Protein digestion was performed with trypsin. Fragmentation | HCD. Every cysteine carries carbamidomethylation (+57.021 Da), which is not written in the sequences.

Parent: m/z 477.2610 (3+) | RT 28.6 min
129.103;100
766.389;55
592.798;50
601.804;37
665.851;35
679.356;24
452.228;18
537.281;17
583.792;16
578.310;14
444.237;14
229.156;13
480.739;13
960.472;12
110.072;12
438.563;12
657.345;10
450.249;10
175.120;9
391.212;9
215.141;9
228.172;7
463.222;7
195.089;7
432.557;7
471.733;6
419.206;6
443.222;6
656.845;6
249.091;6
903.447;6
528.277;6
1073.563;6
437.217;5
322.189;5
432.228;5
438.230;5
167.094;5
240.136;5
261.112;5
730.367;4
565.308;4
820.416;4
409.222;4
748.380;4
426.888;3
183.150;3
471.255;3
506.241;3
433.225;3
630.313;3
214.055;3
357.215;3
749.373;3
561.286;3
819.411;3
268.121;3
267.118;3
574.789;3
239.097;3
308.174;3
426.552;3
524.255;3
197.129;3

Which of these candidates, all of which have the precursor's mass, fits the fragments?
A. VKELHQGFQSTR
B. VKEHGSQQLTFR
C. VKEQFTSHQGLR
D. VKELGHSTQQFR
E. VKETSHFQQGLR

D

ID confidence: high
Labelled peaks:
- y1, 175.12
- y2, 322.19
- y3, 450.25
- y4, 578.31
- y5, 679.36
- y6, 766.39
- y7, 903.45
- y7^2, 452.23
- y8, 960.47
- y8^2, 480.74
- y9, 1073.56
- y9^2, 537.28
- y10^2, 601.80
- y11^2, 665.85
- y11^3, 444.24
- b2, 228.17
- b3, 357.22
- y3-NH3, 433.23
- y4-NH3, 561.29
- y6-H2O, 748.38
- y7-H2O^2, 443.22
- y8-H2O^2, 471.73
- y9-H2O^2, 528.28
- y10-H2O^2, 592.80
- y11-H2O^2, 656.85
- prec-H2O^3, 471.26
- int. GH-CO, 167.09
- int. GH, 195.09
- int. LGH, 308.17
- int. ELGH, 437.22
- Imm-H, 110.07